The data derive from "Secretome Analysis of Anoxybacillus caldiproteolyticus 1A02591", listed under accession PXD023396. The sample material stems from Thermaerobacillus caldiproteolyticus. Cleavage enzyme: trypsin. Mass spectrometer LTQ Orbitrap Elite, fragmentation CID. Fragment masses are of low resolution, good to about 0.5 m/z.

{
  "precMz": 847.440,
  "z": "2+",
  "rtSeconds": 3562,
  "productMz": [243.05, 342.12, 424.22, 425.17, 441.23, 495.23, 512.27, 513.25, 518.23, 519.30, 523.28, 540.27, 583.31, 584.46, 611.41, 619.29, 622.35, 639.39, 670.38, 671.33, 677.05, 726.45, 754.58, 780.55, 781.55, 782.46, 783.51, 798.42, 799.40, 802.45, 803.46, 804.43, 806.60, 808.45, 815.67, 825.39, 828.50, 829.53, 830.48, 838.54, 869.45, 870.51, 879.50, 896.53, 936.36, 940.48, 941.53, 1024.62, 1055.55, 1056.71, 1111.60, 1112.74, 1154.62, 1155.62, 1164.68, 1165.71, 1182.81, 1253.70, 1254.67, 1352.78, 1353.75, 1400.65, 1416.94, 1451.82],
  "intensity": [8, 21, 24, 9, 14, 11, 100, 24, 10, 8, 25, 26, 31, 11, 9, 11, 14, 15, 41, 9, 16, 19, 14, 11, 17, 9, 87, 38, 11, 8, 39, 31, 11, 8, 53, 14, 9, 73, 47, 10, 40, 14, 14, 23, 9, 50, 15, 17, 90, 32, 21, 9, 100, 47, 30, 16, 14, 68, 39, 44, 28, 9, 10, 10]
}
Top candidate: NGAVVVVDAAQSAPHMK
Reliability: near certain
Modifications: none
Chemical formula: C72H120N22O23S
Share of listed intensity explained: 73%
Bonds covered: 11 of 16
Protein: Cysteine desulfurase (HNR31_002444, A0A7V9Z800)
Protein positions: 191-207
Taxon: Thermaerobacillus caldiproteolyticus
Annotation: 1154.62: y11; 512.27: y4; 1055.55: y10; 1253.70: y12; 940.48: y9; 1155.62: y11 isotope; 1352.78: y13; 670.38: y6; 869.45: y8; 1254.67: y12 isotope; 798.42: y7; 1056.71: y10 isotope; 583.31: y5; 1164.68: b13-H2O; 1353.75: y13 isotope; 540.27: b6; 523.28: b6-NH3; 424.22: b5-NH3; 513.25: y4 isotope; 896.53: b10; 342.12: b4; 1111.60: b12; 726.45: y14²⁺ or a8; 1024.62: b11; 677.05: y13²⁺; 1165.71: b13-H2O isotope; 639.39: b7; 941.53: y9 isotope; 879.50: b10-NH3; 441.23: b5; 622.35: b7-NH3; 825.39: b9; 754.58: b8; 870.51: y8 isotope; 799.40: y7 isotope; 495.23: y4-NH3; 584.46: y5 isotope; 1451.82: y14; 838.54: precursor-H2O²⁺; 611.41: a7; 671.33: y6 isotope; 1112.74: b12 isotope; 425.17: b5-NH3 isotope; 243.05: b3; 808.45: b9-NH3